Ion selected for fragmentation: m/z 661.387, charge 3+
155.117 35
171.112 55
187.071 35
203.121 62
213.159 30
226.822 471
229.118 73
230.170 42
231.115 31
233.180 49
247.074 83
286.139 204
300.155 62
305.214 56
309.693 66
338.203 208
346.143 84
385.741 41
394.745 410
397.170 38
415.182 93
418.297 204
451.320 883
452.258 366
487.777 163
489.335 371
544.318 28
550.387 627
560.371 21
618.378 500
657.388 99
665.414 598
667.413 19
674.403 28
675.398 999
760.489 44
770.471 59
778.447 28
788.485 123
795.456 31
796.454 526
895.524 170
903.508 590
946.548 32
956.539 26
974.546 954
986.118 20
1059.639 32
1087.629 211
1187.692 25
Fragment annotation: {"y1": 451.320, "y2": 550.387, "y3": 665.414, "y4": 796.454, "y5": 895.524, "b1": 418.297, "b2": 489.335, "b3": 618.378, "b4": 675.398, "b5": 788.485, "b6": 903.508, "b7": 974.546, "b8": 1087.629, "y4-H2O": 778.447, "b4-H2O": 657.388, "b5-H2O": 770.471, "b7-H2O": 956.539, "a5": 760.489, "a7": 946.548, "a8": 1059.639, "int GL": 171.112, "int EG": 187.071, "int VM-CO": 203.121, "int LV": 213.159, "int LD": 229.118, "int VM": 231.115, "int MD": 247.074, "int GLD": 286.139, "int EGL": 300.155, "int VMD": 346.143, "int EGLD": 415.182, "intact tag": 305.214}
Proposed sequence: [TMTpro]-LAEGLDALVMDVK[TMTpro]
Reliability: 99%
Modified residues: a TMTpro tag on the N-terminus and a TMTpro tag on K13 | Calculated mass: 1981.1415 Da | Share of listed intensity explained: 79% | Cleavages seen: 12 of 12 | Order not shown by the fragments: none

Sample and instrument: The proteins underwent trypsin digestion. Analysis was carried out on Orbitrap Fusion Lumos.